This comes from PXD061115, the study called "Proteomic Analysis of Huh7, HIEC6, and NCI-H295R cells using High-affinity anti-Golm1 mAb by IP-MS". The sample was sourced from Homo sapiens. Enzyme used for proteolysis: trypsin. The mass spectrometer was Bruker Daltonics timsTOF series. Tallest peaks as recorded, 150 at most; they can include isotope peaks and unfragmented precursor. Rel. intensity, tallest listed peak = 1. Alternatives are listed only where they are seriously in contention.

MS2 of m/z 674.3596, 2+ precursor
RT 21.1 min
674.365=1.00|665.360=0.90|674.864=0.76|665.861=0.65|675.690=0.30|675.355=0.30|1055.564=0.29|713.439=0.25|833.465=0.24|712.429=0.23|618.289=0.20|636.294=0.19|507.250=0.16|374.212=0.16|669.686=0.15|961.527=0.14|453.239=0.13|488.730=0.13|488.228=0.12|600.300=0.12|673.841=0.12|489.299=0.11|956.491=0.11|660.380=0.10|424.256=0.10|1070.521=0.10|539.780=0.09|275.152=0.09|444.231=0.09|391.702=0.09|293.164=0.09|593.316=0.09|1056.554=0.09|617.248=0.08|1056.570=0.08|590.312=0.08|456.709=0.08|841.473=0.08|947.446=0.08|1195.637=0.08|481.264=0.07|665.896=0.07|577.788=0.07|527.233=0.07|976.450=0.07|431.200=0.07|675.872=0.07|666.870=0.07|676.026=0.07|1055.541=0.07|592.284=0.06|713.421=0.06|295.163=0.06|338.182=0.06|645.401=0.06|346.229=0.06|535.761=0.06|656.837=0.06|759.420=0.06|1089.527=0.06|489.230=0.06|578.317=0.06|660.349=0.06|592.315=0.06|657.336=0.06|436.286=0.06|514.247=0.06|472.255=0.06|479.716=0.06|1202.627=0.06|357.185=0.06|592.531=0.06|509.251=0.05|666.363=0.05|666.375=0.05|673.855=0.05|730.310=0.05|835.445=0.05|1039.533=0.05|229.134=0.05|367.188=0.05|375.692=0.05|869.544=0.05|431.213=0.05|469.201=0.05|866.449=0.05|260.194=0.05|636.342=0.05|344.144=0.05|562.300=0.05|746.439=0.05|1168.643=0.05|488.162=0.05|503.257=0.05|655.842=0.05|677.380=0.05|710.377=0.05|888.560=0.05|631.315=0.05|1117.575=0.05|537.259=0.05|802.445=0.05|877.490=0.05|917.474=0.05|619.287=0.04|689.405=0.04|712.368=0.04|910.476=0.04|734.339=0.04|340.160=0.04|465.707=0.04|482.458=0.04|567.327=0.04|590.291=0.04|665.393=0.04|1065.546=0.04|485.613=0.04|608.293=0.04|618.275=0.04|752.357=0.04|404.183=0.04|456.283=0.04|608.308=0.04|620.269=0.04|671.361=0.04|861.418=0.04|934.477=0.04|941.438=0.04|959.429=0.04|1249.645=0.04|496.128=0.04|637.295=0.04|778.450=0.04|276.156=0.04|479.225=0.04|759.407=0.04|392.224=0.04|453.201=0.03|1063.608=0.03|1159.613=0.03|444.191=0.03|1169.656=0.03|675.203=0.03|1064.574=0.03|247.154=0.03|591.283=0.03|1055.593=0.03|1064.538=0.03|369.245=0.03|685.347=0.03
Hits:
#1 (+42.01)-HLVDEPQNLIK: probable, 85%
Modified residues: acetylation on the N-terminus; Monoisotopic mass: 1346.7194 Da; Precursor mass error: -10.9 ppm; Cleavages seen: 8 of 10; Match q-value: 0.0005; Protein: Albumin (ALB, P02769); Protein positions: 402-412; Protein's organism: Bos taurus; Precursor neutral mass: 1346.705 Da
Fragment annotation: {"260.194": "y2", "275.152": "b2-H2O", "276.156": "b2-H2O M+1", "293.164": "b2", "340.160": "PQN internal", "344.144": "VDE internal", "374.212": "b3-H2O", "392.224": "b3", "431.213": "b7^2", "453.239": "PQNL internal", "469.201": "EPQN internal", "479.225": "b8-H2O^2", "479.716": "b8-NH3^2", "488.228": "b8^2", "488.730": "b8^2 M+1", "489.230": "b8^2 M+2", "507.250": "b4", "535.761": "b9-H2O^2", "592.315": "b10-H2O^2", "618.289": "b5-H2O", "619.287": "b5-H2O M+1", "636.294": "b5", "637.295": "b5 M+1", "665.360": "precursor-H2O^2", "665.861": "precursor-H2O^2 M+1", "666.363": "precursor-H2O^2 M+2", "666.870": "precursor-H2O^2 M+3", "674.365": "precursor^2", "674.864": "precursor^2 M+1", "712.429": "y6", "841.473": "y7", "861.418": "b7", "956.491": "y8", "1055.564": "y9", "1056.570": "y9 M+1", "1070.521": "b9-H2O", "1168.643": "y10", "1169.656": "y10 M+1"}